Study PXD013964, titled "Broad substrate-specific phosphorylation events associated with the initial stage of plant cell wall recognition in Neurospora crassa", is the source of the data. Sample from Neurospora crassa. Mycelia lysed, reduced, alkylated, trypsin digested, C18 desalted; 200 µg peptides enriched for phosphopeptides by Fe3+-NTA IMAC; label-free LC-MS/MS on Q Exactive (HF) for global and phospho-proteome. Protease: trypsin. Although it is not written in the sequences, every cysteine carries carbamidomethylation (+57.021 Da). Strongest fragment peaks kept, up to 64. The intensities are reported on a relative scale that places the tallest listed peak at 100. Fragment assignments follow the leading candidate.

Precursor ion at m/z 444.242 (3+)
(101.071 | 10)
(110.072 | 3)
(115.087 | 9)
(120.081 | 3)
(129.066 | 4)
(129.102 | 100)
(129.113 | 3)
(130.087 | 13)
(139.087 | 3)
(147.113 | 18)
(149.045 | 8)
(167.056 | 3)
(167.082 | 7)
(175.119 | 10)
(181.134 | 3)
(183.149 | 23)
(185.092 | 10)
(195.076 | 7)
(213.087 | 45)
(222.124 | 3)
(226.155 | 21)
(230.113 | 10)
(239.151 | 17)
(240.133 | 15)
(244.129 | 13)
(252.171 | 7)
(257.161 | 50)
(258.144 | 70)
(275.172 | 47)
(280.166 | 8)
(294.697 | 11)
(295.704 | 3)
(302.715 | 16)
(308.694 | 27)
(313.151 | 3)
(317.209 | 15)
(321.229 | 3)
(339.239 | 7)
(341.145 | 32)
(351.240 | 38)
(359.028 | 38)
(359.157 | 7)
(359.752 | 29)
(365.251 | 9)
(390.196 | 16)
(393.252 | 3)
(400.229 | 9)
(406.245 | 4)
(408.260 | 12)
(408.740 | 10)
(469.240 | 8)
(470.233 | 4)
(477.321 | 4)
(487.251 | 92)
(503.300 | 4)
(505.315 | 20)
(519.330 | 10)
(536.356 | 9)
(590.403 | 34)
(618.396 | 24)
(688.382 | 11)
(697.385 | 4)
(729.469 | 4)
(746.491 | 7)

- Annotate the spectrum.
  y1 147.11
y2 275.17
y3 390.20
y4 487.25
y4++ 244.13
y6 697.39
b2 226.16
y1-H2O 129.10
y1-NH3 130.09
y2-H2O 257.16
y2-NH3 258.14
y4-H2O 469.24
b5-H3PO4 536.36
b6-H3PO4++ 317.21
b7-H3PO4 746.49
int PKL 339.24
int PDQ 341.15
Q immonium 101.07

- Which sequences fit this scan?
  KPKLS(+79.97)PIPDQK, probability 0.98

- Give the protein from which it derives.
  Swi4 (NCU07246, Q7RW59), residues 613 to 623.

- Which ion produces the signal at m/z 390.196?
  It is y3 at m/z 390.196: the last 3 residues (DQK), charge 1+.

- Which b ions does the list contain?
  b2.

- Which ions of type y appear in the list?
  y1, y2, y3, y4 and y6.